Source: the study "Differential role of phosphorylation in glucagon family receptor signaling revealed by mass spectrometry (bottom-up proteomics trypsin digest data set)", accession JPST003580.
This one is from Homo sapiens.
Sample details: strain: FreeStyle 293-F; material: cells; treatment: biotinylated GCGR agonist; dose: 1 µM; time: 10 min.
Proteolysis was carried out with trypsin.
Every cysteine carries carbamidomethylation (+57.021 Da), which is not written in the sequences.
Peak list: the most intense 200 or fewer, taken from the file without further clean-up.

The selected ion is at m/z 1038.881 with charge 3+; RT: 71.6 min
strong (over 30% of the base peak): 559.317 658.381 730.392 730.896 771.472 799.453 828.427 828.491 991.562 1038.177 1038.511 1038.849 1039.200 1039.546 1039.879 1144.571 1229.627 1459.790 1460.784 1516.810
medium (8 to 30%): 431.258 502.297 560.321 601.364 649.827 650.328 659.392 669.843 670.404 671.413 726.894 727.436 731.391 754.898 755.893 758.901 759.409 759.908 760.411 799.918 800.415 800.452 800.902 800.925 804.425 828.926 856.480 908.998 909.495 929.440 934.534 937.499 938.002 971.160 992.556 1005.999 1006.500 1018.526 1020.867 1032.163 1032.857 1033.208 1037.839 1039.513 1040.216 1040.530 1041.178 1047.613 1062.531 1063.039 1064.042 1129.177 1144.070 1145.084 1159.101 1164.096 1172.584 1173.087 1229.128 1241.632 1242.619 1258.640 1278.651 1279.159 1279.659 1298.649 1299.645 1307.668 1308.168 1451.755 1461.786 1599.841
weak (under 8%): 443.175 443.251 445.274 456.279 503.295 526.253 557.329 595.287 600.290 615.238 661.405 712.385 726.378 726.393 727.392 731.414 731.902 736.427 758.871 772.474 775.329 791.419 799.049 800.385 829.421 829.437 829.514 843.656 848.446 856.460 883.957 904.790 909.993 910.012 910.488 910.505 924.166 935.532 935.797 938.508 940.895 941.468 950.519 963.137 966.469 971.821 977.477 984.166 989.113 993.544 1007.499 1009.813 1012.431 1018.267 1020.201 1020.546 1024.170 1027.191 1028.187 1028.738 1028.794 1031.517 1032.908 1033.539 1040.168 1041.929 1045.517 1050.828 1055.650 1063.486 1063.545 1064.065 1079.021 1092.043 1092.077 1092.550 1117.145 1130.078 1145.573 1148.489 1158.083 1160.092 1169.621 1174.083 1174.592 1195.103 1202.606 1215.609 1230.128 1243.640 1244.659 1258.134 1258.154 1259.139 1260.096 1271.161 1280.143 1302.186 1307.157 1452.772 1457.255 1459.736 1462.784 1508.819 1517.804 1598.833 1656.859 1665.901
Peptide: no reliable match